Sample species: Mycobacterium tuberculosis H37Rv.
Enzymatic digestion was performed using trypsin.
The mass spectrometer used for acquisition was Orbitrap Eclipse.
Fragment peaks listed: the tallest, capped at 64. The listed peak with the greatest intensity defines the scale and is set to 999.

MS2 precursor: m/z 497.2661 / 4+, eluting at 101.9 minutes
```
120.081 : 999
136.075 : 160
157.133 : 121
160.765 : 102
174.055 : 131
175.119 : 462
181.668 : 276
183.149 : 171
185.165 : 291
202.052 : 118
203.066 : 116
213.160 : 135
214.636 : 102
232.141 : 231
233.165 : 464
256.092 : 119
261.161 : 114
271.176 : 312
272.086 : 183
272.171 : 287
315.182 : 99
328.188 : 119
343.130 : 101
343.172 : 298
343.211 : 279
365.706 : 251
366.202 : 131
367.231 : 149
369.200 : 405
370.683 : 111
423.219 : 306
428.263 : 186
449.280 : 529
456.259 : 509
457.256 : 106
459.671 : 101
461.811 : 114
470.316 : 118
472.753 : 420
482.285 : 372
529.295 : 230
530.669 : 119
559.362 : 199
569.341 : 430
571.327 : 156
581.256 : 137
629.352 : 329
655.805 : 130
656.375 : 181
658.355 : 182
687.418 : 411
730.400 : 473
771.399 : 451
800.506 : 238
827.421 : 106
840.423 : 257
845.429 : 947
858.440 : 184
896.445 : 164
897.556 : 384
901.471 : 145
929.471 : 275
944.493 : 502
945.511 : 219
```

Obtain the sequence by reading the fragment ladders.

Since the precursor at m/z 497.2661 has charge 4+, its neutral mass is 1985.035 Da.

Start at 19.018 (water plus a proton) and follow the y series from the C-terminus:
y1 175.119: +156.101 = R
y2 232.141: +57.022 = G
y3 369.200: +137.059 = H
y4 482.285: +113.085 = L/I
y5 629.352: +147.067 = F
y6 730.400: +101.048 = T
y7 845.429: +115.029 = D
y8 944.493: +99.064 = V
Last y ion to whole peptide (MH+): 1041.55 = a gap of unknown composition

b ladder from the N-terminus, baseline proton = 1.007:
b 343.172: +342.165 = a mass that would fit R + W
b 456.259: +113.087 = L/I
b 569.341: +113.082 = L/I
b 656.375: +87.034 = S
b 771.399: +115.024 = D
b 858.440: +87.041 = S
b 929.471: +71.031 = A

b 929.471 plus y 944.493 differs from the neutral mass plus two protons by 113.09 = L/I

Reading, N- to C-terminus: [342.165 Da]LLSDSALVDTFLHGR (unresolved stretches are given as masses). Leu and Ile weigh the same, so both are written L.

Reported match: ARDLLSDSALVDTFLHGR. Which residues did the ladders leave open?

Gap 342.165 -> ARD (342.165)
Calculated mass 1985.033 Da; observed 1985.035 Da.

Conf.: high, 99%
Identified fragments: imm. F = 120.081, y(1) = 175.119, LV-CO internal = 185.165, SD internal = 203.066, LV internal = 213.160, y(2) = 232.141, FL-CO internal = 233.165, FL internal = 261.161, y(5)++ = 315.182, LVD internal = 328.188, b(3) = 343.172, y(6)++ = 365.706, y(3) = 369.200, y(7)++ = 423.219, a(4) = 428.263, b(4) = 456.259, y(8)++ = 472.753, y(4) = 482.285, y(9)++ = 529.295, b(5) = 569.341, y(5) = 629.352, b(6) = 656.375, y(6) = 730.400, b(7) = 771.399, y(7)-H2O = 827.421, b(8)-H2O = 840.423, y(7) = 845.429, b(8) = 858.440, a(9) = 901.471, b(9) = 929.471, y(8) = 944.493